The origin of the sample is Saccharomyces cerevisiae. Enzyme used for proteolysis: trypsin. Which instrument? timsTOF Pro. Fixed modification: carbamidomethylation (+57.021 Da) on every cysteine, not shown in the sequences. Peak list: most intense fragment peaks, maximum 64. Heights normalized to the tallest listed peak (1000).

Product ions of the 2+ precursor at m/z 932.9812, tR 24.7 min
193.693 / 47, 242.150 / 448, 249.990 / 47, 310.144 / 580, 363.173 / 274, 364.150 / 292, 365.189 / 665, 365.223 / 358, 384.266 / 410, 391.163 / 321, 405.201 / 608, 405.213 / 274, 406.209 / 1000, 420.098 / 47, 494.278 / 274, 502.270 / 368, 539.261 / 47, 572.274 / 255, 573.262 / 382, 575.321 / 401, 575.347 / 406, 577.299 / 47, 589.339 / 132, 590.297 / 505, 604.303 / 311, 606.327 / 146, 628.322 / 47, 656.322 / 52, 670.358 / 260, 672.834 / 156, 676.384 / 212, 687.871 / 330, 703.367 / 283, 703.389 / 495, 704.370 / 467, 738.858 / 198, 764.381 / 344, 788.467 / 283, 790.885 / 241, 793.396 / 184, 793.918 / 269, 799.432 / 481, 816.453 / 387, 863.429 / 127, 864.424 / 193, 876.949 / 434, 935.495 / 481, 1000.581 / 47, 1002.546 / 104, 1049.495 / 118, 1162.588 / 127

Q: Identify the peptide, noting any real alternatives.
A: LQYAQVIWADAIQSMK
Probability correct: 99%
Other candidates: none found

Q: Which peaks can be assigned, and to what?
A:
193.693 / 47 [none], 242.150 / 448 [b2], 249.990 / 47 [none], 310.144 / 580 [none], 363.173 / 274 [none], 364.150 / 292 [none], 365.189 / 665 [y3], 365.223 / 358 [none], 384.266 / 410 [none], 391.163 / 321 [none], 405.201 / 608 [none], 405.213 / 274 [b3], 406.209 / 1000 [none], 420.098 / 47 [none], 494.278 / 274 [none], 502.270 / 368 [none], 539.261 / 47 [none], 572.274 / 255 [none], 573.262 / 382 [none], 575.321 / 401 [none], 575.347 / 406 [none], 577.299 / 47 [none], 589.339 / 132 [none], 590.297 / 505 [none], 604.303 / 311 [b5], 606.327 / 146 [y5], 628.322 / 47 [none], 656.322 / 52 [none], 670.358 / 260 [none], 672.834 / 156 [none], 676.384 / 212 [none], 687.871 / 330 [none], 703.367 / 283 [b6], 703.389 / 495 [none], 704.370 / 467 [none], 738.858 / 198 [none], 764.381 / 344 [none], 788.467 / 283 [a7], 790.885 / 241 [none], 793.396 / 184 [none], 793.918 / 269 [none], 799.432 / 481 [b7-NH3], 816.453 / 387 [b7], 863.429 / 127 [y8], 864.424 / 193 [none], 876.949 / 434 [none], 935.495 / 481 [none], 1000.581 / 47 [none], 1002.546 / 104 [b8], 1049.495 / 118 [y9], 1162.588 / 127 [y10]

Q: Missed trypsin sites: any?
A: None present.

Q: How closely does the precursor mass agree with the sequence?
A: theoretical_mz=932.9849; error=-4.0 ppm.

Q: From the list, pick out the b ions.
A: b2, b3, b5, b6, b7 and b8.

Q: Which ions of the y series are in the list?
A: y3, y5, y8, y9 and y10.